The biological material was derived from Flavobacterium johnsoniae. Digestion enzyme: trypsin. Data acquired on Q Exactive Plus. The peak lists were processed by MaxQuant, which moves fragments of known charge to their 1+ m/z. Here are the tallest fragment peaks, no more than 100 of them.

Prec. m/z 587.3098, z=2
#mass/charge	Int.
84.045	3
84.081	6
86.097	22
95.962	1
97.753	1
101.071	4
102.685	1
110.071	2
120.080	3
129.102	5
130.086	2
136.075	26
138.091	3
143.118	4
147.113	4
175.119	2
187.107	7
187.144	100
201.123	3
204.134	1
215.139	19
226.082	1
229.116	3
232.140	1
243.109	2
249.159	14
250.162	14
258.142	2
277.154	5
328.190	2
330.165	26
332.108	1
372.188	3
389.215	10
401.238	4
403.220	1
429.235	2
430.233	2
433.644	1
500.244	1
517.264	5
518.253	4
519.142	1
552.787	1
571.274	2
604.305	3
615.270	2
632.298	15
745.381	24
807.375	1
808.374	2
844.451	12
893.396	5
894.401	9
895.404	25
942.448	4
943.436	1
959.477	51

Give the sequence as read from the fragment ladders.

The precursor m/z of 587.3098 at charge 2+ translates to a neutral mass of 1172.605 Da.

The y ions, taken from the C-terminus, build up from water plus a proton (19.018):
y1 147.113: +128.095 = K
y3 389.215: +242.102 = a gap that could be N + Q
y4 518.253: +129.038 = E
y5 632.298: +114.045 = N
y6 745.381: +113.083 = L/I
y7 844.451: +99.070 = V
y8 959.477: +115.026 = D
Subtract the last y ion from the whole peptide (MH+): 214.14 = a gap that could be L/I + T

b series (read from the N-terminus; start 1.007, a proton):
b2 215.139: +214.132 = a gap that could be L/I + T
b3 330.165: +115.026 = D
b4 429.235: +99.070 = V

Partial sequence: <214.132>DVLNE<242.102>K. Any L could be I.

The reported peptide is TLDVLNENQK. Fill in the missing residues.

TL weighs 214.132, for the gap of 214.132.
NQ weighs 242.102, for the gap of 242.102.
The peptide's calculated mass is 1172.604 Da.

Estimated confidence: 0.99
Peak assignments: y1 = 147.113; y3 = 389.215; y4 = 518.253; y5 = 632.298; y6 = 745.381; y7 = 844.451; y8 = 959.477; b2 = 215.139; b3 = 330.165; b4 = 429.235; y1-H2O = 129.102; y1-NH3 = 130.086; y2-NH3 = 258.142; y3-NH3 = 372.188; y4-H2O = 500.244; y5-NH3 = 615.270; y8-NH3 = 942.448; a2 = 187.144; a4 = 401.238; internal LD-CO = 201.123; internal LD = 229.116; internal NQ = 243.109; imm. E-H2O = 84.045; imm. K-NH3 = 84.081; imm. L/I = 86.097; imm. Q = 101.071